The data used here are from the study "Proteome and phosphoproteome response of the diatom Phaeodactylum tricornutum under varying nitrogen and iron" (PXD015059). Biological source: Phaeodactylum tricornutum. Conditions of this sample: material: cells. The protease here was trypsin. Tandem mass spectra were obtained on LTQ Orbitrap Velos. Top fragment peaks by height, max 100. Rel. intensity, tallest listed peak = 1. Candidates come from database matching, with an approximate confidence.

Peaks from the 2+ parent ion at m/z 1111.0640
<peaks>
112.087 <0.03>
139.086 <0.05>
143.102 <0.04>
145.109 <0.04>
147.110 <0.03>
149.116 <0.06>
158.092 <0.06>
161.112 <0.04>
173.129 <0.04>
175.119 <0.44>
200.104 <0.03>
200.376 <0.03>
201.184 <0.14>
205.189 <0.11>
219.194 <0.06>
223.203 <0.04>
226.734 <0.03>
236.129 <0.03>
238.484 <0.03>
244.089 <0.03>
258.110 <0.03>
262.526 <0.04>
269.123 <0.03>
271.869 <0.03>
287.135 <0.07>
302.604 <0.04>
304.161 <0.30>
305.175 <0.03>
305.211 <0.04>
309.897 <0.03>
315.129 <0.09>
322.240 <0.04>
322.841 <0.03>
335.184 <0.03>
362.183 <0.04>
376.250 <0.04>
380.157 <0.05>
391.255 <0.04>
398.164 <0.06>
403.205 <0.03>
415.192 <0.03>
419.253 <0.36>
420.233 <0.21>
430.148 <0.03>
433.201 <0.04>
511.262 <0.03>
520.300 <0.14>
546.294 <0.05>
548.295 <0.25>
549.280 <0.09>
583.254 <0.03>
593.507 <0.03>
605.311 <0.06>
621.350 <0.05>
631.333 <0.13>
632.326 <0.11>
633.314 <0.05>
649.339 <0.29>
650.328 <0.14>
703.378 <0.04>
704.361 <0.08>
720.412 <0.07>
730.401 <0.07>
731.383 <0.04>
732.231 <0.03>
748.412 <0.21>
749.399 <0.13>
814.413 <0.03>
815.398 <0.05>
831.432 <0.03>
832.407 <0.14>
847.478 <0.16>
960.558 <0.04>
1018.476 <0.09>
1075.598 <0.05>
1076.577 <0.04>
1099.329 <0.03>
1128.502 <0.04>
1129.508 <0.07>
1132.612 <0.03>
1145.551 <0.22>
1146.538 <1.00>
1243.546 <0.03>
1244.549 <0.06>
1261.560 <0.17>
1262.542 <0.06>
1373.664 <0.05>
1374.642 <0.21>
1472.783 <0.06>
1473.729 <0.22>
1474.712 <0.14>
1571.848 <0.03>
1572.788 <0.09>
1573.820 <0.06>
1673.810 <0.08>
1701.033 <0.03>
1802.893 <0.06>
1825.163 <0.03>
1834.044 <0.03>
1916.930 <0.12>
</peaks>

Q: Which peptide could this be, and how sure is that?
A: (+304.21)-NETVVLDGAGEQASIQ(+0.98)ER
Conf.: 0.99
Other candidates: none

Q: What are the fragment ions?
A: {"112.087": "immonium R-NH3", "158.092": "y1-NH3", "175.119": "y1", "200.104": "internal QA", "258.110": "internal EQ", "287.135": "y2-NH3", "304.161": "y2", "305.211": "tag ion", "315.129": "internal GEQ", "391.255": "a1", "415.192": "y3-H2O", "419.253": "b1", "433.201": "y3", "520.300": "a2", "546.294": "y4", "548.295": "b2", "621.350": "a3", "631.333": "b3-H2O", "632.326": "b3-NH3", "633.314": "y5", "649.339": "b3", "704.361": "y6", "720.412": "a4", "730.401": "b4-H2O", "731.383": "b4-NH3", "748.412": "b4", "814.413": "y7-H2O", "815.398": "y7-NH3", "832.407": "y7", "847.478": "b5", "960.558": "b6", "1018.476": "y9", "1075.598": "b7", "1129.508": "y11-NH3", "1132.612": "b8", "1146.538": "y11", "1243.546": "y12-H2O", "1244.549": "y12-NH3", "1261.560": "y12", "1374.642": "y13", "1473.729": "y14", "1572.788": "y15", "1673.810": "y16", "1802.893": "y17"}

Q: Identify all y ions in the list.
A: y1, y2, y3, y4, y5, y6, y7, y9, y11, y12, y13, y14, y15, y16 and y17.

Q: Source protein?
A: Mitochondria-targeted chaperonin (CPN60_1, B7FQ72), residues 352 to 369.

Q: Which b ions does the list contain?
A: b1, b2, b3, b4, b5, b6, b7 and b8.